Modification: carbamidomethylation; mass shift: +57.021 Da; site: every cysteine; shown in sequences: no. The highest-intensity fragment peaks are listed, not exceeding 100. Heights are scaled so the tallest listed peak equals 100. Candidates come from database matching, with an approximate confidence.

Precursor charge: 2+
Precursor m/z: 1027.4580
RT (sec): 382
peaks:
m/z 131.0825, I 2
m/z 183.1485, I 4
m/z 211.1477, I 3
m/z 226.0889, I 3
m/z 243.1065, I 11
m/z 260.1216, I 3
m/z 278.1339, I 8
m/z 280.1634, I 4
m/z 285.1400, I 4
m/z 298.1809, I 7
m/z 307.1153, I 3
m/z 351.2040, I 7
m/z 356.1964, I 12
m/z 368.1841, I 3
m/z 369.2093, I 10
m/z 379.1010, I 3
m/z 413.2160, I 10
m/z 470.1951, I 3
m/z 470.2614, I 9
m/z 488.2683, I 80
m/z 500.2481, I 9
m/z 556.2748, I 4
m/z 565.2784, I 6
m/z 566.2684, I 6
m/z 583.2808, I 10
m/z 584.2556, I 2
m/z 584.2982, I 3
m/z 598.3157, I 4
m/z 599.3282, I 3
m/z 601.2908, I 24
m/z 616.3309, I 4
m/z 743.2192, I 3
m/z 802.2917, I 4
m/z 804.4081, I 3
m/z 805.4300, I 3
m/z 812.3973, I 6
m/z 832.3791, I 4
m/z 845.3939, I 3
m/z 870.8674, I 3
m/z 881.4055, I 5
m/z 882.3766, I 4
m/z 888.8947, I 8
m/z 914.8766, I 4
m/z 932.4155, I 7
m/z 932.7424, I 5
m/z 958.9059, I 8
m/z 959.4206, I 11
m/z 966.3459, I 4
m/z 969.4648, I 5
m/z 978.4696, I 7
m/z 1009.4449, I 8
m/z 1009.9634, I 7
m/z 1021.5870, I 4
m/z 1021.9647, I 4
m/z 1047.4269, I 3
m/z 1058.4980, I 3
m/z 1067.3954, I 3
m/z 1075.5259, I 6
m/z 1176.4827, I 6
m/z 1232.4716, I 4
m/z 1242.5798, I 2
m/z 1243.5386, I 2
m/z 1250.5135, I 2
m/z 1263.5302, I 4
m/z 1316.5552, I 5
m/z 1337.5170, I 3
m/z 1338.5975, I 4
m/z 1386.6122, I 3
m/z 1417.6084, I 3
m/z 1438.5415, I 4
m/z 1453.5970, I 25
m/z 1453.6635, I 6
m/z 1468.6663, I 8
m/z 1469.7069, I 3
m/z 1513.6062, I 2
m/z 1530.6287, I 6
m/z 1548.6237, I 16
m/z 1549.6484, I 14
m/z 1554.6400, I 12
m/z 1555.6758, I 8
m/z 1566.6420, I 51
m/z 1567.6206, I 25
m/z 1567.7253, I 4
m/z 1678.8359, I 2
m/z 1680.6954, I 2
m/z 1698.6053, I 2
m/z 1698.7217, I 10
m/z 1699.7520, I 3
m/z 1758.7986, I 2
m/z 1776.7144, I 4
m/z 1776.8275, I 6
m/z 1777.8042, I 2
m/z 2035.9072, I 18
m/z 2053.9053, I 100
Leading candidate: NQIGSTPNS(+79.97)PSSSTQPLSAT - 99%
Modifications: phosphorylation on S9
Share of listed intensity explained: 59%
Bonds covered: 13 of 19
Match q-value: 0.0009
Neutral mass: 2052.901 Da
Assignments: b2 at 243.1065 | y3-H2O at 260.1216 | y3 at 278.1339 | b3 at 356.1964 | internal-PNS(+79.97) at 379.1010 | b4 at 413.2160 | y5-H2O at 470.2614 | y5 at 488.2683 | b5 at 500.2481 | b6-H2O at 583.2808 | y6-H2O at 598.3157 | b6 at 601.2908 | y6 at 616.3309 | y8 at 804.4081 | b8 at 812.3973 | b9-H3PO4 at 881.4055 | y10 at 978.4696 | y11-NH3 at 1058.4980 | y11 at 1075.5259 | b12-H2O at 1232.4716 | b12 at 1250.5135 | b13 at 1337.5170 | y14 at 1453.5970 | b15-H3PO4 at 1468.6663 | b15-H2O at 1548.6237 | y15 at 1554.6400 | b15 at 1566.6420 | b17-H3PO4 at 1678.8359 | y17-H2O at 1680.6954 | y17 at 1698.7217 | b17-H2O at 1758.7986 | prec at 2053.9053

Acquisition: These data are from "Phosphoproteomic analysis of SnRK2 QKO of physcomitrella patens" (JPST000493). Experimental condition: organism: Physcomitrella patens. Proteins were digested with trypsin. Data were collected on TripleTOF 5600.